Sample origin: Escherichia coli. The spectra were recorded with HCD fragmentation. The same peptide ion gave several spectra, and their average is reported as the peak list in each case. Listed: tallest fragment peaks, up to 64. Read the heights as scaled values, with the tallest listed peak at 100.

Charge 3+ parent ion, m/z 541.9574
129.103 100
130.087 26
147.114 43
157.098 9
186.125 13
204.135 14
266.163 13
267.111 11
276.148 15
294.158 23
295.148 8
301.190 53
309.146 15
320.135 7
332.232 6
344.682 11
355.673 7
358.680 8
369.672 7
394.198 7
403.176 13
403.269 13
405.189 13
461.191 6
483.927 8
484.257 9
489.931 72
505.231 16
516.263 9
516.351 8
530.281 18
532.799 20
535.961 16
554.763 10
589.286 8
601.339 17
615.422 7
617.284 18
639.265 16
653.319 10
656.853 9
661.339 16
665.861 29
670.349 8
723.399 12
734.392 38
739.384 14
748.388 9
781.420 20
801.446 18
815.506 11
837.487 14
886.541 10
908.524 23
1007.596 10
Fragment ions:
  147.114 y1 +K
  332.232 y3 +GK
  403.269 y4 +A
  516.351 y5 +I
  615.422 y6 +V
  837.487 y8 +AE[+21.9819]
  908.524 y9 +A
  1007.596 y10 +V
  601.339 y12^2+ +GH
  665.861 y13^2+ +E
  734.392 y14^2+ +H
  489.931 y14^3+
  157.098 b2 +GV
  294.158 b3 +H
  617.284 b6 +EGH
  309.146 b6^2+
  358.680 b7^2+ +V
  394.198 b8^2+ +A
  505.231 b10^2+ +AE[+21.9819]
  554.763 b11^2+ +V
  739.384 b15^2+
  130.087 y1-NH3
  656.853 y13-H2O^2+
  276.148 b3-H2O
  405.189 b4-H2O
  129.103 a2
  266.163 a3
  589.286 a6
  535.961 prec-H2O^3+
  186.125 internal-GK
  267.111 internal-HE
  461.191 internal-HEGH
Peptide call: GVHEGHVAAEVIAGKK with a sodium ion in place of a proton (+21.982 Da); the site is not settled
Confidence in the match: 0.99
Also possible: none in contention
From protein: Dihydrolipoyl dehydrogenase (lpdA, P0A9P0) | Position in protein: 324-339